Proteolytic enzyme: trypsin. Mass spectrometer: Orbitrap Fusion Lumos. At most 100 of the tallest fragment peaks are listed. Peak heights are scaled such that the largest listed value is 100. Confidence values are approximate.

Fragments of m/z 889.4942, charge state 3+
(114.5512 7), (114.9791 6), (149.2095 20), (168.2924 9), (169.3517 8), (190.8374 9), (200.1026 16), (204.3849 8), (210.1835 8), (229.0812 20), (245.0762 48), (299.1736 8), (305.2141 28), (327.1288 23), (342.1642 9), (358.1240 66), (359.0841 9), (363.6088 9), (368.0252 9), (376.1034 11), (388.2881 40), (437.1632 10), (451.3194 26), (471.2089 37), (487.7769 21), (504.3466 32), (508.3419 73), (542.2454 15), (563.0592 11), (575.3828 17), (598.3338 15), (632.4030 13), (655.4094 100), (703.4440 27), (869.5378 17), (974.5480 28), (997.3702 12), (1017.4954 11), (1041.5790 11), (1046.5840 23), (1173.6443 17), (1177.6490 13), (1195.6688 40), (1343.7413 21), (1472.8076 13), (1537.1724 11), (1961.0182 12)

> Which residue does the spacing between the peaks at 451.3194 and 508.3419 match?
The residue mass of glycine (G) is 57.0215, which matches the gap of 57.0225.

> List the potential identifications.
* (+42.01)-ADEIAK(+304.21)AQVAQPGGDTIFGK(+304.21) [99%]

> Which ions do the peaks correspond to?
m/z 451.3194: y1 +K(+304.21)
m/z 508.3419: y2 +G
m/z 655.4094: y3 +F
m/z 869.5378: y5 +TI
m/z 1041.5790: y7 +GD
m/z 1195.6688: y9 +PG
m/z 598.3338: y9++
m/z 229.0812: b2 +(+42.01)-AD
m/z 358.1240: b3 +E
m/z 471.2089: b4 +I
m/z 542.2454: b5 +A
m/z 974.5480: b6 +K(+304.21)
m/z 487.7769: b6++
m/z 1173.6443: b8 +AQ
m/z 1343.7413: b10 +VA
m/z 1177.6490: y9-H2O
m/z 200.1026: int(AQ)
m/z 245.0762: int(DE)
m/z 299.1736: int(AQV)
m/z 327.1288: int(PGGD)
m/z 504.3466: int(AK(+304.21))
m/z 575.3828: int(AK(+304.21)A)
m/z 632.4030: int(K(+304.21)AQ)
m/z 703.4440: int(AK(+304.21)AQ)
m/z 305.2141: intact tag

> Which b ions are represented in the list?
b2, b3, b4, b5, b6, b8 and b10.

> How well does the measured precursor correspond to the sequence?
Calculation gives m/z 889.4930, hence an error of +1.3 ppm.

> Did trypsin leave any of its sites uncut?
The chain stayed uncut after K6, which makes 1.